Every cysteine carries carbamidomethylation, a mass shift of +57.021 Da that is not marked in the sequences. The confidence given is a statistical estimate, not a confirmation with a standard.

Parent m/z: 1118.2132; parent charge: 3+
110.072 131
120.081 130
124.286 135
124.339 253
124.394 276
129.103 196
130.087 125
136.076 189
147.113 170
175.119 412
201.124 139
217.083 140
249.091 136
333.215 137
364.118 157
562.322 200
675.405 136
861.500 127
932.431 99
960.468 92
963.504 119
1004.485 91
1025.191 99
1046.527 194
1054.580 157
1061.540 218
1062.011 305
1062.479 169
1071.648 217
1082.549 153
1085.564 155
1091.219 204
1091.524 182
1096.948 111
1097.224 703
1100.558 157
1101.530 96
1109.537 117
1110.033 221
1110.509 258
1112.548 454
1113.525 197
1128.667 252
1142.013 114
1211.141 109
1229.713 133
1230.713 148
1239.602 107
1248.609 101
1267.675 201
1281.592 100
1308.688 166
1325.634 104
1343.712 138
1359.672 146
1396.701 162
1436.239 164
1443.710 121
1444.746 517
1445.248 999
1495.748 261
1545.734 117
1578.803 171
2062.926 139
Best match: SEM[+15.9949]TPEELQKREEEEFN[+0.9840]TGPLSVLTQSVK (70%) / SEM[+15.9949]TPEELQKREEEEFNTGPLSVLTQSVK with an M+1 precursor (10%)
The extra dalton could be deamidation or an isotope peak.
Labelled peaks (best match): imm. F 120.08; y_1-18 129.10; y_1-17 130.09; y_1 147.11; b_2 217.08; y_3 333.22; b_3 364.12; y_5 562.32; y_6 675.41; y_8 861.50; y_18^2 1004.49; y_10 1071.65; y_19^2 1082.55; precursor-17^3 1112.55; y_11 1128.67; y_12 1229.71; y_12+i 1230.71; y_25^2 1444.75; y_25^2+i 1445.25

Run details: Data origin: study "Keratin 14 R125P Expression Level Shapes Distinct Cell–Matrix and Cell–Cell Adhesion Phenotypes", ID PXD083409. The origin of the sample is Homo sapiens. Cells grown 72 h, crosslinked with DTBP, lysed in RIPA, cell bodies washed off, adhesion complexes scraped, acetone-precipitated, in-gel trypsin digested; nanoLC-MS/MS (UltiMate 3000, Q Exactive HF, 60 min gradient), Mascot/Scaffold spectral counting. Sample conditions: material: integrin adhesion complexes from keratinocytes; time: 72 h culture; extract: DTBP-crosslinked integrin adhesion complex isolation, in-gel trypsin digestion. The digesting enzyme was trypsin. The instrument was Q Exactive HF.